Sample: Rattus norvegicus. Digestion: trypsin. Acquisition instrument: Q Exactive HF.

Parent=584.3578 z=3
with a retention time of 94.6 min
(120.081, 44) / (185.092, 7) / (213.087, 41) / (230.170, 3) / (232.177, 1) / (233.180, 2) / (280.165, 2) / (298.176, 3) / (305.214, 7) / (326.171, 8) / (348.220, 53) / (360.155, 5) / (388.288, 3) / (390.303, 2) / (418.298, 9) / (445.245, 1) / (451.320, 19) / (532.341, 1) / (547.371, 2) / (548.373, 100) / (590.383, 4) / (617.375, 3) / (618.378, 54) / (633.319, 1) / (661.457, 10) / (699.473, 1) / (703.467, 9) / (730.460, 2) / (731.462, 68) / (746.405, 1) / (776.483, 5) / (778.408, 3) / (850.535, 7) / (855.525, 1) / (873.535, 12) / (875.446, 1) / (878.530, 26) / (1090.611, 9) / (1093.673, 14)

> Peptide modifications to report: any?
Yes; a TMTpro tag on the N-terminus and a TMTpro tag on K10.

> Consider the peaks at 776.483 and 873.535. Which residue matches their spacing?
For a gap of 97.052, the match is proline (P), with residue mass 97.053.

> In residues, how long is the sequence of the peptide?
Residues: 10.

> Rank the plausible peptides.
[+304.2071]-LEALFPDLPK[+304.2071]
Conf.: firm, 99%

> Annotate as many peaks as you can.
120.081 [immonium F], 185.092 [internal PD-CO], 213.087 [internal PD], 305.214 [tag ion], 326.171 [internal PDL], 360.155 [internal FPD], 390.303 [a(1)], 418.298 [b(1)], 451.320 [y(1)], 548.373 [y(2)], 590.383 [a(3)], 618.378 [b(3)], 661.457 [y(3)], 703.467 [a(4)], 731.462 [b(4)], 776.483 [y(4)], 850.535 [a(5)], 855.525 [y(5)-H2O], 873.535 [y(5)], 878.530 [b(5)], 1090.611 [b(7)]